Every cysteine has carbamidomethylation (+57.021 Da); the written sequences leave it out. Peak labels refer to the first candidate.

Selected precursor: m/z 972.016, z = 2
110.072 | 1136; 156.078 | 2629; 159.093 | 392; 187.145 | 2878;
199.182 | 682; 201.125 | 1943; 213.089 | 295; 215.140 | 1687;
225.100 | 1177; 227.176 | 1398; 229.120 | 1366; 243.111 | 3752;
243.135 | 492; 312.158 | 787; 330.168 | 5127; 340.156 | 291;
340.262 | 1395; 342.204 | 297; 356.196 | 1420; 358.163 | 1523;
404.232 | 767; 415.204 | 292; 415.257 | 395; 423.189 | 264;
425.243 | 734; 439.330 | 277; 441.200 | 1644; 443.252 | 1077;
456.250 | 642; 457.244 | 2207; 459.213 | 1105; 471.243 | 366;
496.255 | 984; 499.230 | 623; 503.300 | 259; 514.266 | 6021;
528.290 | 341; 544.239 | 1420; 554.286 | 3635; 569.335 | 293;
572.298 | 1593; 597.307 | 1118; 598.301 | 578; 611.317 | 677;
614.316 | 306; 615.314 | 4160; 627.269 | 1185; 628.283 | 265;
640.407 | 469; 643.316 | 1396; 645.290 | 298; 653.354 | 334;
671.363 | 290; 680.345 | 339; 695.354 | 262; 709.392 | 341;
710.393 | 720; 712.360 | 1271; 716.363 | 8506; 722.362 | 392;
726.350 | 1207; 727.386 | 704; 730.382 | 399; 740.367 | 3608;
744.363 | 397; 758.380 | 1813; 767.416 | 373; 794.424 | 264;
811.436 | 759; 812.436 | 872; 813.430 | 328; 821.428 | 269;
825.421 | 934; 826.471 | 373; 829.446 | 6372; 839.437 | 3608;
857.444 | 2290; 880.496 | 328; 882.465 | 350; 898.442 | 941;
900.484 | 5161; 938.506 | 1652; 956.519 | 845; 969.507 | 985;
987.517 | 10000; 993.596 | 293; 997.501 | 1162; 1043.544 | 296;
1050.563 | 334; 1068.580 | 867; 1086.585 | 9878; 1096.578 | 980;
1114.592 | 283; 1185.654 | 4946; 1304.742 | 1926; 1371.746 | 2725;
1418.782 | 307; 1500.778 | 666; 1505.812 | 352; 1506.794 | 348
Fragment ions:
y(1)+: 156.08
y(2)+: 243.11
y(3)+: 356.20
y(4)+: 457.24
y(5)+: 514.27
y(6)+: 615.31
y(7)+: 716.36
y(8)+: 829.45
y(9)+: 900.48
y(10)+: 987.52
y(11)+: 1086.59
y(12)+: 1185.65
y(13)+: 1371.75
y(14)+: 1500.78
b(2)+: 215.14
b(3)+: 330.17
b(4)+: 443.25
b(5)+: 572.30
b(6)+: 758.38
b(7)+: 857.44
b(8)+: 956.52
b(9)+: 1043.54
b(10)+: 1114.59
y(2)-H2O+: 225.10
y(5)-H2O+: 496.26
y(6)-H2O+: 597.31
y(8)-H2O+: 811.44
y(9)-H2O+: 882.47
y(10)-H2O+: 969.51
y(11)-H2O+: 1068.58
b(3)-H2O+: 312.16
b(4)-H2O+: 425.24
b(5)-H2O+: 554.29
b(6)-H2O+: 740.37
b(7)-H2O+: 839.44
b(8)-H2O+: 938.51
b(10)-H2O+: 1096.58
a(2)+: 187.15
a(4)+: 415.26
a(6)+: 730.38
int. IS: 201.13
int. ID: 229.12
int. LE: 243.14
int. IDL: 342.20
int. DLE: 358.16
int. EWV: 415.20
imm H: 110.07
imm W: 159.09
Interpretation: TIDLEWVVSAITTGTISH 99%
PTMs: none
Formula: C87H139N21O29
Matched intensity: 78%
Cleavages seen: 16 of 17
Protein match: CMP-N-acetylneuraminate-beta-galactosamide-alpha-2,3-sialyltransferase 1 (ST3GAL1, Q11201)
Taxon: Homo sapiens
Neutral mass: 1942.017 Da

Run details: The biological material was derived from Homo sapiens. The experiment used HCD for fragmentation.